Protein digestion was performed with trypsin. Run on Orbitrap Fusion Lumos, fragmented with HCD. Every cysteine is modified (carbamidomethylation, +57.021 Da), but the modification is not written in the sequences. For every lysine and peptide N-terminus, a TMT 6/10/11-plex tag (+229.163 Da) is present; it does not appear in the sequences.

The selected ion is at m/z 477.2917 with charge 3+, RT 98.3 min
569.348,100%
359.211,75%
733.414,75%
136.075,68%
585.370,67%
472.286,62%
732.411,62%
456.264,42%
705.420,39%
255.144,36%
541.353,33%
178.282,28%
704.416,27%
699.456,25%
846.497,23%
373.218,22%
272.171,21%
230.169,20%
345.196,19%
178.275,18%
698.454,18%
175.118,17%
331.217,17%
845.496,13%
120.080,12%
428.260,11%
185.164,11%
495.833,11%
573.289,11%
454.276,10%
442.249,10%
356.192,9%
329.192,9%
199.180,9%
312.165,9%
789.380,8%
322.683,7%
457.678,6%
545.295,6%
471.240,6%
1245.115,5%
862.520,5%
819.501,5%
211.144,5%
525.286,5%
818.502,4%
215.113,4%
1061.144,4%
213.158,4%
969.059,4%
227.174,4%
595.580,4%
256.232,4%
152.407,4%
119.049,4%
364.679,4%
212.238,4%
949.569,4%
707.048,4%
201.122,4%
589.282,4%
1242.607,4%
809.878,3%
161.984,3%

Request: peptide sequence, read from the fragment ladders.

The precursor m/z of 477.2917 at charge 3+ translates to a neutral mass of 1428.853 Da.

Reading the y ions from the C-terminus, with water plus a proton (19.018) as the start:
y1 175.118: +156.100 = R
y2 272.171: +97.053 = P
y3 373.218: +101.047 = T
y4 472.286: +99.068 = V
y5 585.370: +113.084 = L/I
y6 698.454: +113.084 = L/I
Taking the last y ion from MH+ leaves 731.41 = an unread stretch

b ions: N-terminus first, starting mass one proton (1.007):
b1 359.211: +358.204 = E with the terminal +229.16
b2 456.264: +97.053 = P
b3 569.348: +113.084 = L/I
b4 732.411: +163.063 = Y
b5 845.496: +113.085 = L/I

Peptide matched to the spectrum: EPLYILVTPR, computed mass 1428.854 Da. The steps do not tell L from I, so the letters chosen there are not shown by the ladders.

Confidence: very strong
Peak identities:
m/z 569.348: b3
m/z 359.211: b1
m/z 136.075: immonium Y
m/z 585.370: y5
m/z 472.286: y4
m/z 732.411: b4
m/z 456.264: b2
m/z 255.144: y2-NH3
m/z 541.353: a3
m/z 704.416: a4
m/z 373.218: y3
m/z 272.171: y2
m/z 230.169: intact tag
m/z 698.454: y6
m/z 175.118: y1
m/z 331.217: a1
m/z 845.496: b5
m/z 185.164: internal LV-CO
m/z 454.276: y4-H2O
m/z 356.192: y3-NH3
m/z 199.180: internal IL-CO
m/z 211.144: internal PL
m/z 213.158: internal LV
m/z 227.174: internal IL
m/z 201.122: internal VT